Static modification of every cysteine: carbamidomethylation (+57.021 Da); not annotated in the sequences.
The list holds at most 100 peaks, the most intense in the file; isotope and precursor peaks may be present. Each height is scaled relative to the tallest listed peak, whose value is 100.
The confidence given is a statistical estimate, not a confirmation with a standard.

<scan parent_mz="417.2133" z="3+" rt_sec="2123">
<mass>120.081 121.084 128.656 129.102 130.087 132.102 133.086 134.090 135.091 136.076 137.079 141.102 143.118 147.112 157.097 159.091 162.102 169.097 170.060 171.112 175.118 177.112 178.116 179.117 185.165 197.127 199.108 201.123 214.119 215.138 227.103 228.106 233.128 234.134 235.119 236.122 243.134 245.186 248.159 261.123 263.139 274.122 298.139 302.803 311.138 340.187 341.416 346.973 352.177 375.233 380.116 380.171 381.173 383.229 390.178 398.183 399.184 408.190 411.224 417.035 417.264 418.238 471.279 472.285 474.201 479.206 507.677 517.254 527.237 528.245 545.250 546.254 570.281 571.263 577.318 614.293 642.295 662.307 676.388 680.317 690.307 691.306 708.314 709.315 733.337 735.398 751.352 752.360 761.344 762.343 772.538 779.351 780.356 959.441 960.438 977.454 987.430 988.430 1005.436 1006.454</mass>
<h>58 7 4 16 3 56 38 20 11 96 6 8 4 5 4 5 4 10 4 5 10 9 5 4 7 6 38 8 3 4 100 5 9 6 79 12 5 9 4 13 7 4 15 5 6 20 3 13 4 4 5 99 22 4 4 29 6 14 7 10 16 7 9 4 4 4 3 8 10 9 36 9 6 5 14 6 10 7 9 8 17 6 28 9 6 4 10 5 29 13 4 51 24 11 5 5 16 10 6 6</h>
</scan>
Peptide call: HPYFYAPELL
Estimated confidence: 0.99
Runners-up: none found
Molecular formula: C63H84N12O15
Monoisotopic mass: 1248.6179 Da
Precursor error: +0.1 ppm
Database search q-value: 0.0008
Residues the ladder does not order: H1-P2, P7-E8
Marked peaks:
120.081: Imm-F
121.084: Imm-F M+1
132.102: y1
136.076: Imm-Y
137.079: Imm-Y M+1
141.102: internal-AP-CO
169.097: internal-AP
199.108: internal-PE-CO
215.138: internal-EL-CO
227.103: internal-PE
228.106: internal-PE M+1
233.128: internal-PY-CO
235.119: b2
236.122: b2 M+1
243.134: internal-EL
245.186: y2
261.123: internal-PY
298.139: internal-APE
311.138: internal-YF
340.187: internal-PEL
380.171: b3-H2O
381.173: b3-H2O M+1
390.178: b6++
398.183: b3
399.184: b3 M+1
408.190: internal-PYF
411.224: internal-APEL
471.279: y4
472.285: y4 M+1
474.201: internal-YFY
517.254: a4
527.237: b4-H2O
545.250: b4
546.254: b4 M+1
642.295: internal-PYFYA
680.317: a5
690.307: b5-H2O
691.306: b5-H2O M+1
708.314: b5
709.315: b5 M+1
751.352: a6
752.360: a6 M+1
761.344: b6-H2O
762.343: b6-H2O M+1
779.351: b6
780.356: b6 M+1
977.454: a8
987.430: b8-H2O
988.430: b8-H2O M+1
1005.436: b8

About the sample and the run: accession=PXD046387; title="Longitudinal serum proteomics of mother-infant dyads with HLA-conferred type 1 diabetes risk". Species of origin: Homo sapiens. Serum diluted in 8 M urea, reduced (DTT), alkylated (IAA), trypsin digested, SepPak desalted; 500 ng on EASY-nLC 1200 with 40 cm C18 column, Q Exactive HF, data-dependent top-15 HCD. Conditions of this sample: material: serum; clinical group: HLA-conferred type 1 diabetes risk; time: time of delivery. Digested with trypsin. Precursors were fragmented using HCD; instrument: Q Exactive HF.